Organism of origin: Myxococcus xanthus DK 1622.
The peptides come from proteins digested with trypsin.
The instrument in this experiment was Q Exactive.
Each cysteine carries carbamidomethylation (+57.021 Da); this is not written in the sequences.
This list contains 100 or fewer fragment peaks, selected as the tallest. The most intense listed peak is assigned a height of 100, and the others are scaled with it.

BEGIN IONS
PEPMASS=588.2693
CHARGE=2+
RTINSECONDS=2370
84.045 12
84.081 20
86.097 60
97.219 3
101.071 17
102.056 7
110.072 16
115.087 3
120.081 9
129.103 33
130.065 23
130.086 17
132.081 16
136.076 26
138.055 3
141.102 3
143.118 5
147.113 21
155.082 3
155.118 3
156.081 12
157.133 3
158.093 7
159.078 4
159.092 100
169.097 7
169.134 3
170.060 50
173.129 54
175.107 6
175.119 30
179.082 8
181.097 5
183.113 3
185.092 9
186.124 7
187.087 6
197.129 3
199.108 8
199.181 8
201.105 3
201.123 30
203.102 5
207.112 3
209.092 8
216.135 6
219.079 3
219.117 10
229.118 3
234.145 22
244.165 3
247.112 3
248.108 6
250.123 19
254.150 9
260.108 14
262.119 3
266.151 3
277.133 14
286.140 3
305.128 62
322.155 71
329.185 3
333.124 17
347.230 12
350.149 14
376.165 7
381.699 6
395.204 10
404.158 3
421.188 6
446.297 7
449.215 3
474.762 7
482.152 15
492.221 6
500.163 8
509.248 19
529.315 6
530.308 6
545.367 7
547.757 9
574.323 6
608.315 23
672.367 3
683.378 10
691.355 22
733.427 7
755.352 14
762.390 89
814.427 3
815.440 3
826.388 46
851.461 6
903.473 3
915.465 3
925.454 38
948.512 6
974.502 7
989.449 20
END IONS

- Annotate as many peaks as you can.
  - 136.08: immonium Y
- 158.09: y1-NH3
- 159.09: immonium W
- 175.12: y1
- 322.16: a2
- 350.15: b2
- 395.20: y3
- 421.19: b3
- 492.22: y4-NH3
- 509.25: y4
- 608.32: y5
- 691.36: y6-CH4SO
- 755.35: y6
- 762.39: y7-CH4SO
- 826.39: y7
- 925.45: y8-CH4SO
- 989.45: y8

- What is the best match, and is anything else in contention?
    WYAM[Oxidation]VNGYR (confident, 99%)

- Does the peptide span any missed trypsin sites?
  No missed cleavages.

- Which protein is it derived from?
  Matrix-associated zinc metalloprotease FibA (fibA, Q1CZD2), residues 608 to 616.